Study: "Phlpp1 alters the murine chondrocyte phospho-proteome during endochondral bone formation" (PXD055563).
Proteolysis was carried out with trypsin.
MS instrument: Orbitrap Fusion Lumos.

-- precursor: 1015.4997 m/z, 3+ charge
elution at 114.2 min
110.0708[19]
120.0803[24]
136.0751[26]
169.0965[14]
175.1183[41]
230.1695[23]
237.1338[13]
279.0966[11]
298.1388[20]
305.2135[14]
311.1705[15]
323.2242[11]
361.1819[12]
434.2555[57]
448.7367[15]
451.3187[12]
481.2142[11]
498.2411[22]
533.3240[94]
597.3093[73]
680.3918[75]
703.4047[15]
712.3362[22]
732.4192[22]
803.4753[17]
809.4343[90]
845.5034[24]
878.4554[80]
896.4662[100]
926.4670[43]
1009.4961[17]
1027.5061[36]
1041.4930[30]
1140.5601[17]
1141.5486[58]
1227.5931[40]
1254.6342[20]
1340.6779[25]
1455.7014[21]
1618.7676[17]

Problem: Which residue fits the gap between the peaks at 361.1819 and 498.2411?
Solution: A gap of 137.0592 fits histidine (H), residue mass 137.0589.

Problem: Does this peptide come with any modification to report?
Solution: Yes (a TMTpro tag on the N-terminus).

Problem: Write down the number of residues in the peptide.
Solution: It contains 24 residues.

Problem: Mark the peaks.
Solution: 896.4662 [b5] | 533.3240 [b2] | 809.4343 [b4] | 878.4554 [b5-H2O] | 680.3918 [b3] | 597.3093 [y5] | 1141.5486 [b7] | 434.2555 [b1] | 926.4670 [y8] | 175.1183 [y1] | 1227.5931 [y11] | 1027.5061 [b6] | 1041.4930 [y9] | 136.0751 [Imm-Y] | 1340.6779 [y12] | 120.0803 [Imm-F] | 498.2411 [y4] | 712.3362 [y6] | 1455.7014 [y13] | 1254.6342 [b8] | 110.0708 [Imm-H] | 1618.7676 [y14] | 1140.5601 [y10] | 1009.4961 [y18^2+] | 305.2135 [cleaved tag] | 237.1338 [internal-VH] | 361.1819 [y3] | 481.2142 [y4-NH3] | 279.0966 [internal-YD]

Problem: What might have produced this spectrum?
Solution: [TMTpro]-EVFESMNLTAYDLSVDTLDVHADR
Posterior probability: 99%
Also possible: n/a